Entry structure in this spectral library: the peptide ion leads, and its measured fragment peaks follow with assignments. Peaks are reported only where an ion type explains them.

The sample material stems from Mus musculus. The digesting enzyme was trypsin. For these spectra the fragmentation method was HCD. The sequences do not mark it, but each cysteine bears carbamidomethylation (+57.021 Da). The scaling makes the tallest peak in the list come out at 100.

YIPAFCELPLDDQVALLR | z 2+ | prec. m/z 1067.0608
175.119: 7.4 <y1>
249.159: 14.3 <a2>
277.154: 5.4 <b2>
288.202: 3.9 <y2>
316.165: 15.7 <internal PAF>
403.162: 5.4 <internal CEL>
437.147: 7.4 <internal FCE>
472.322: 5.3 <y4>
476.195: 9.0 <internal PAFC>
605.236: 19.7 <internal PAFCE>
699.449: 9.8 <y6>
718.319: 20.8 <internal PAFCEL>
814.483: 9.2 <y7>
881.386: 5.3 <b7>
928.974: 4.5 <y16 2+>
994.465: 2.8 <b8>
1139.640: 88.9 <y10>
1140.643: 100.0 <y10 13C>
1252.726: 14.9 <y11>
1253.728: 18.5 <y11 13C>
1364.736: 3.1 <y12-NH3>
1381.764: 8.5 <y12>
1382.768: 13.5 <y12 13C>
1541.792: 8.0 <y13>
1856.927: 2.9 <y16>
Assignment confidence: 0.99

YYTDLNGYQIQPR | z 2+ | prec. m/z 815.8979
136.076: 100.0 <immonium Y>
175.119: 21.2 <y1>
200.140: 4.8 <internal LN-CO>
217.081: 8.6 <internal TD>
228.135: 6.7 <internal LN>
255.146: 5.6 <y2-NH3>
265.119: 8.2 <internal YT>
272.171: 52.7 <y2>
299.139: 90.5 <a2>
327.134: 31.8 <b2>
330.166: 6.3 <internal TDL>
335.135: 3.9 <internal NGY>
380.143: 11.2 <internal YTD>
383.206: 4.7 <y3-NH3>
400.231: 28.1 <y3>
428.181: 8.7 <b3>
493.228: 5.8 <internal YTDL>
513.316: 17.8 <y4>
525.199: 6.1 <b4-H2O>
543.209: 10.5 <b4>
641.372: 25.6 <y5>
804.436: 15.8 <y6>
861.457: 50.5 <y7>
958.472: 5.2 <y8-NH3>
975.501: 65.5 <y8>
1088.588: 19.9 <y9>
1186.593: 4.9 <y10-NH3>
1203.606: 22.2 <y10>
1287.640: 7.3 <y11-NH3>
1304.659: 43.7 <y11>
Assignment confidence: 0.99